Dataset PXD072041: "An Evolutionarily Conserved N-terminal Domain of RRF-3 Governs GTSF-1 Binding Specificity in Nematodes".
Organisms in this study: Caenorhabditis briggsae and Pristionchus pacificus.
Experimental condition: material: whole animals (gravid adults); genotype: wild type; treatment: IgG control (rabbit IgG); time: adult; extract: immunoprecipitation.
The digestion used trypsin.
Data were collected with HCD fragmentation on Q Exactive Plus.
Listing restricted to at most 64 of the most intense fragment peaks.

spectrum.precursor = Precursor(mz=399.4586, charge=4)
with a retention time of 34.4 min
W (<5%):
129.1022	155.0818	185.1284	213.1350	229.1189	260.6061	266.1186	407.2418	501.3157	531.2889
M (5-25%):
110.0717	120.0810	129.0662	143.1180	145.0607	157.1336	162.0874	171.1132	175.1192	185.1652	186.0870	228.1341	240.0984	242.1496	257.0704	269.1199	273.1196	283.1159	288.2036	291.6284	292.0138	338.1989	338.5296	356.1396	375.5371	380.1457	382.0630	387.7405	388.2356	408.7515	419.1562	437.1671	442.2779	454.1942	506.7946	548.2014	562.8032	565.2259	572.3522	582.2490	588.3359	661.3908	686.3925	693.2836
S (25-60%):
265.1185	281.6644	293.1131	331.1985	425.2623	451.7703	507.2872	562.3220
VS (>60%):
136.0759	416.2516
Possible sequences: {"YESGQQAGLVHHIR": 0.99}
Mods: none
Theoretical neutral mass: 1593.8012 Da
Precursor mass error: +2.6 ppm
From protein: Ucr-2.2 (WBGene00098223, A0A2A6C7M5)
Observed mass: 1593.805 Da
Residues whose order the peaks leave open: Y1-E2
Assigned peaks: imm. H at 110.0717, internal AG at 129.0662, imm. Y at 136.0759, internal GL-CO at 143.1180, internal SG at 145.0607, internal GL at 171.1132, y1 at 175.1192, internal GQ at 186.0870, y3²⁺ at 213.1350, internal AGL at 242.1496, a2 at 265.1185, internal SGQ at 273.1196, y4²⁺ at 281.6644, y2 at 288.2036, b2 at 293.1131, y5²⁺ at 331.1985, b3 at 380.1457, y6²⁺ at 387.7405, internal GLVH at 407.2418, y7²⁺ at 416.2516, b4-H2O at 419.1562, y3 at 425.2623, b4 at 437.1671, y8²⁺ at 451.7703, y9-NH3²⁺ at 507.2872, b5-NH3 at 548.2014, y4 at 562.3220, b5 at 565.2259, y5 at 661.3908, b6 at 693.2836